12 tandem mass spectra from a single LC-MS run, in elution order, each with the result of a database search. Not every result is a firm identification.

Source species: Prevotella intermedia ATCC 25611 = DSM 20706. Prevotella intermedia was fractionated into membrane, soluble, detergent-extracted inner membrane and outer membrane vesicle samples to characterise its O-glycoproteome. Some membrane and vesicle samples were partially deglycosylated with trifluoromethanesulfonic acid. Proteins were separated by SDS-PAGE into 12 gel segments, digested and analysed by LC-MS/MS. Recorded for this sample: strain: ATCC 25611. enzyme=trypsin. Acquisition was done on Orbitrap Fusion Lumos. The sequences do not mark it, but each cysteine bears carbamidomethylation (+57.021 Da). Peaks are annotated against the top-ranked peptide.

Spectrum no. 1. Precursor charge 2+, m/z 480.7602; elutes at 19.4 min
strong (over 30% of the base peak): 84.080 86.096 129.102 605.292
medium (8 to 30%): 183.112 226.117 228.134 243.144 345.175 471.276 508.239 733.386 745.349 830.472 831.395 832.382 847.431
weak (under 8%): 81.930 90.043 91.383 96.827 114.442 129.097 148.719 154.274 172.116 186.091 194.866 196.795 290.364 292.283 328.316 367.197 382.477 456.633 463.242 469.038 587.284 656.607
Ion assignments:
84.080,K-NH3 immonium
86.096,L/I immonium
129.102,y1-H2O
226.117,y2-H2O
228.134,b2
345.175,y3
367.197,y6²⁺
508.239,y4
587.284,y5-H2O
605.292,y5
733.386,y6
847.431,y7
Peptide matches:
  LNKPYTD(-18.01)K	0.80
  LNKPYT(-18.01)DK	0.10
The site of the modification is ambiguous.

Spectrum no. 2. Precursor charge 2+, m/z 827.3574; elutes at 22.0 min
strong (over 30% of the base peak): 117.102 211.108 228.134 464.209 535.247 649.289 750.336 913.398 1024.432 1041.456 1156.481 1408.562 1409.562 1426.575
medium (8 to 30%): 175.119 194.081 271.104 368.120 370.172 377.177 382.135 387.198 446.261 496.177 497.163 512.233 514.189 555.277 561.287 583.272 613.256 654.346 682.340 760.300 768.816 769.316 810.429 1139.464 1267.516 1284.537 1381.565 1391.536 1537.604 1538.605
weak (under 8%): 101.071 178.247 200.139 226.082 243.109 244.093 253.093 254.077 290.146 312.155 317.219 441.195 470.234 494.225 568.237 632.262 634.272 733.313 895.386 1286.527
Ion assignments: nothing assigned
Peptide matches: unknown

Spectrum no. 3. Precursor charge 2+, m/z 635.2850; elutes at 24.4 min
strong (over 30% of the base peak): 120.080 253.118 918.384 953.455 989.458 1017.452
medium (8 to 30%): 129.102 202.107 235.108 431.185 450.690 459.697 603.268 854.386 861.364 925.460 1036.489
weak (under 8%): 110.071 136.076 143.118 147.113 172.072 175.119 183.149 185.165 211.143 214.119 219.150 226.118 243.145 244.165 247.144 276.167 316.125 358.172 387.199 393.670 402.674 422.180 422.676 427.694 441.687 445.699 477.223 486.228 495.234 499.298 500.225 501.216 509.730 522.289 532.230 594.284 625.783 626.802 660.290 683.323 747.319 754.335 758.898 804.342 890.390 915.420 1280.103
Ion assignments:
120.080,F immonium
172.072,NG internal
214.119,GGV internal
219.150,VF-CO internal
235.108,y2-H2O
247.144,VF internal
253.118,y2
393.670,b9-H2O²⁺
402.674,b9²⁺
422.180,b10-H2O²⁺
422.676,b10-NH3²⁺
431.185,b10²⁺
450.690,b11-H2O²⁺
459.697,b11²⁺
500.225,b12-H2O²⁺
532.230,b5
603.268,b6
660.290,b7
683.323,b8-CH4SO
747.319,b8
804.342,b9
854.386,b11-CH4SO
861.364,b10
890.390,a11
918.384,b11
953.455,b12-CH4SO
989.458,a12
1017.452,b12
Peptide matches:
  RM(+15.99)NGGAGSGGGVFS	0.99
Modifications: oxidation on M2
Monoisotopic mass: 1268.5568 Da
Species: Prevotella intermedia

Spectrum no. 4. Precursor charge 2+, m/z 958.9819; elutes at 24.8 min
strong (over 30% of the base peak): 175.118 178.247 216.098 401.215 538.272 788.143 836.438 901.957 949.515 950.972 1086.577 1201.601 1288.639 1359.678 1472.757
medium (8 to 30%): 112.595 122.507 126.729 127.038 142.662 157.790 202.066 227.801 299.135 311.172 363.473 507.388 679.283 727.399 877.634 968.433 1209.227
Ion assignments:
175.118,y1
216.098,b2
299.135,b3-H2O
401.215,y3
538.272,y4
836.438,y7
901.957,y16²⁺
949.515,y8
968.433,b9
1086.577,y9
1201.601,y10
1288.639,y11
1359.678,y12
1472.757,y13
Peptide matches:
  NTTQLASN(+0.98)HIAVQHPER	0.99
Modifications: deamidation on N8
Monoisotopic mass: 1915.9500 Da

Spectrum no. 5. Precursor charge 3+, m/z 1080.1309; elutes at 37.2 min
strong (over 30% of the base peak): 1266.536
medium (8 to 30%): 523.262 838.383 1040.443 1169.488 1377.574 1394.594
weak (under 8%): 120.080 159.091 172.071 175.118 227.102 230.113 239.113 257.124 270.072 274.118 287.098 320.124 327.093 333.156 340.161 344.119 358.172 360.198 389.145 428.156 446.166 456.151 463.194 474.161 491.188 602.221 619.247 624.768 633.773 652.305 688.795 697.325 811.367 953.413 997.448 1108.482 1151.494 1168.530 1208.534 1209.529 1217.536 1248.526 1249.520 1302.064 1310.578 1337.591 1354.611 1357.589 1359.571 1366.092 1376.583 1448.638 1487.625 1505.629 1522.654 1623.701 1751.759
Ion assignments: nothing assigned
Peptide matches: unidentified

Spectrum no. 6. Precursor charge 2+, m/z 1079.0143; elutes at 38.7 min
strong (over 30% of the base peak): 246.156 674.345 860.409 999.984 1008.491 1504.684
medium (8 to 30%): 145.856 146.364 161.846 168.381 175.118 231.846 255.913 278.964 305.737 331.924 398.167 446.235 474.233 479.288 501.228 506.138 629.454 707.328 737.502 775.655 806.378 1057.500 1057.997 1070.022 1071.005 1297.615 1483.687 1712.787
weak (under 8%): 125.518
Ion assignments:
175.118,y1
246.156,y2
398.167,b3
446.235,y4
674.345,y6
860.409,y8
999.984,y18-NH3²⁺
1008.491,y18²⁺
1297.615,b11
1483.687,b13
1504.684,y14
Peptide matches:
  (+26.02)-DQQVRPSMITDADVEAEAR	0.40

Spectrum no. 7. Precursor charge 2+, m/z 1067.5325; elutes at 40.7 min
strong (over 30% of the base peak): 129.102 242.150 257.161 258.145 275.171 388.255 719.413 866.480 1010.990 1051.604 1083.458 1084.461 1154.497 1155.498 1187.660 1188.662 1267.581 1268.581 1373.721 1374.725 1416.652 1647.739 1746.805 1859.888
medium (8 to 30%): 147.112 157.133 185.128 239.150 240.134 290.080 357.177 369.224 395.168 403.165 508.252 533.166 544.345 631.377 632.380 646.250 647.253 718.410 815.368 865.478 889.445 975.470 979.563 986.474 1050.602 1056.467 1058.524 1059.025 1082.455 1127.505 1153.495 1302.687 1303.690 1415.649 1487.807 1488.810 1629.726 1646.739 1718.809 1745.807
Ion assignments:
129.102,y1-H2O
147.112,y1
157.133,a2
185.128,b2
242.150,b3
257.161,y2-H2O
258.145,y2-NH3
275.171,y2
290.080,CE internal
357.177,b4
388.255,y3
544.345,y5
631.377,y6
646.250,b6
718.410,y7
815.368,b16-H2O²⁺
889.445,y16²⁺
975.470,y18²⁺
1010.990,y19²⁺
1058.524,prec-H2O²⁺
1059.025,prec-NH3²⁺
1416.652,b13
1488.810,y14
1629.726,b16-H2O
1647.739,b16
1718.809,a17
1746.805,b17
1859.888,b18
Peptide matches:
  IAGDCEVAD(-18.01)RAIYSSGVIQK	0.80

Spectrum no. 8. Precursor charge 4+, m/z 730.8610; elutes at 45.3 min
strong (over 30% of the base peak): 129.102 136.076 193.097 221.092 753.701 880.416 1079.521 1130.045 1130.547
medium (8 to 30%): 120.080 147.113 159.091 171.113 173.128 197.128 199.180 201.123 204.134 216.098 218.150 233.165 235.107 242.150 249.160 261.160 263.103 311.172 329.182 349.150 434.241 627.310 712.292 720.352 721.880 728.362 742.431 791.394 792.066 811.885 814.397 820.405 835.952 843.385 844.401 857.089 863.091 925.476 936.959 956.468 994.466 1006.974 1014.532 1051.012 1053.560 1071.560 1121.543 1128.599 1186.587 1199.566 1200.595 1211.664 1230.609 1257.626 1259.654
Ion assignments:
120.080,F immonium
129.102,y1-H2O
136.076,Y immonium
147.113,y1
171.113,LG internal
193.097,a2
201.123,y2-NH3
216.098,GAS internal
218.150,y2
221.092,b2
242.150,LGA internal
329.182,y3-H2O
753.701,y20³⁺
791.394,y21³⁺
811.885,y14²⁺
863.091,y24³⁺
880.416,y15²⁺
925.476,y8
936.959,y16²⁺
994.466,y17²⁺
1051.012,y18²⁺
1079.521,y19²⁺
1121.543,y20-NH3²⁺
1130.045,y20²⁺
1130.547,y20²⁺ iso1
1186.587,y21²⁺
Peptide matches:
  GYLGASLTGLDLHYN(-17.03)GHDKFNFGLEAK	0.70

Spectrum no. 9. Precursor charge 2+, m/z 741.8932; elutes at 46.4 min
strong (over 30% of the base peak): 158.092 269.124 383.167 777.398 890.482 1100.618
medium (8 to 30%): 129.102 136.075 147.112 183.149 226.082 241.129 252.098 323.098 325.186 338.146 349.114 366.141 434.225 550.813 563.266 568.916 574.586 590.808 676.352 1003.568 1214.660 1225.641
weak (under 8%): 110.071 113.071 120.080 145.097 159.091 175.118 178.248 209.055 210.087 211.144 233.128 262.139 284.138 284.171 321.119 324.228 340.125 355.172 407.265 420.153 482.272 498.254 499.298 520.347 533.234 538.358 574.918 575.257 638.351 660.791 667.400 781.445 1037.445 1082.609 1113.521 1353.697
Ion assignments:
113.071,a1
129.102,y1-H2O
147.112,y1
183.149,PI-CO internal
211.144,PI internal
241.129,a2
252.098,b2-NH3
262.139,y2
269.124,b2
324.228,PII internal
325.186,NPI internal
355.172,a3
366.141,b3-NH3
383.167,b3
434.225,y4
538.358,PIITL internal
550.813,y10²⁺
563.266,y5
667.400,PIITLE internal
676.352,y6
777.398,y7
890.482,y8
1003.568,y9
1082.609,y10-H2O
1100.618,y10
1214.660,y11
Peptide matches:
  (+26.02)-NQNPIITLETADK	0.75

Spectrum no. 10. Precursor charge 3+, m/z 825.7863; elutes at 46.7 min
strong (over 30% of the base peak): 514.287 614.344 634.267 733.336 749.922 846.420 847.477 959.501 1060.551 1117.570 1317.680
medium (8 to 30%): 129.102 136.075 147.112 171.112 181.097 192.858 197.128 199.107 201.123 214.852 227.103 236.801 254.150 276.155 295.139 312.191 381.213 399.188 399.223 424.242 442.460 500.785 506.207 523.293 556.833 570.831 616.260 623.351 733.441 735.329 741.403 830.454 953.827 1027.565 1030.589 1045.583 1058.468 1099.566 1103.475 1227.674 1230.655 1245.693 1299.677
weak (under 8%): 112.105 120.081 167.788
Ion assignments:
129.102,y1-H2O
147.112,y1
171.112,LG internal
181.097,PT-H2O internal
199.107,PT internal
201.123,LS internal
276.155,y2
312.191,PTL internal
399.223,PTLS internal
424.242,b8²⁺
506.207,y4
514.287,b10-H2O²⁺
523.293,b10²⁺
570.831,b11-H2O²⁺
614.344,b12-H2O²⁺
616.260,y5-H2O
623.351,b12²⁺
634.267,y5
733.336,y6
733.441,b7
749.922,b15-H2O²⁺
830.454,b8-NH3
846.420,y7
847.477,b8
959.501,y8
1027.565,b10-H2O
1045.583,b10
1060.551,y9
1099.566,y10-H2O
1117.570,y10
1227.674,b12-H2O
1230.655,y11
1245.693,b12
1299.677,y12-H2O
1317.680,y12
Peptide matches:
  (+26.02)-KVHLSAANPTLSLGTILVQDDEK	0.25

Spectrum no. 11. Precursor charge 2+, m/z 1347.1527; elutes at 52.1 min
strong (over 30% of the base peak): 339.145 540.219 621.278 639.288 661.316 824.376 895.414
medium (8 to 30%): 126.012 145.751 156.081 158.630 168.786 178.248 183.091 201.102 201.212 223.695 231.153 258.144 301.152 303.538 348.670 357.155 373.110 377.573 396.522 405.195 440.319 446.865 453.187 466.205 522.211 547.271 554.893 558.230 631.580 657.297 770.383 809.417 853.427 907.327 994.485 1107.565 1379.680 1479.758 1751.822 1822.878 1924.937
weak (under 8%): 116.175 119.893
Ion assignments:
201.102,a1
258.144,y2-H2O
301.152,NSV internal
339.145,b2-H2O
357.155,b2
405.195,y3
453.187,b3-H2O
540.219,b4-H2O
547.271,y5
558.230,b4
639.288,b5-H2O
657.297,b5
661.316,y6
770.383,b6
824.376,y7
853.427,b7-H2O
895.414,y8
994.485,y9
1107.565,y10
1379.680,y13
1822.878,y18
Peptide matches:
  (+42.01)-WQNSVLTAGSEVSNALVAYNAAEEK	0.90
Modifications: acetylation on the N-terminus
Monoisotopic mass: 2692.2980 Da

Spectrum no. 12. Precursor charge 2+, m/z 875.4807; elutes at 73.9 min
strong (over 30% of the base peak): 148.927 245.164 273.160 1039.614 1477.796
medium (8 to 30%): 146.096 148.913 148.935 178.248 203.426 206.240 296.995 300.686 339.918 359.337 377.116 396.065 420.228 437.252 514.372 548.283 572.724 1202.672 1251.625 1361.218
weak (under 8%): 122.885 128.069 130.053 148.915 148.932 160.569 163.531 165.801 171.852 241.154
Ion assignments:
245.164,a2
273.160,b2
420.228,b3
514.372,y4
548.283,b4
1039.614,y9
1202.672,y10
1477.796,y12
Peptide matches:
  (+26.02)-VFFQYPLAEDILLR	0.35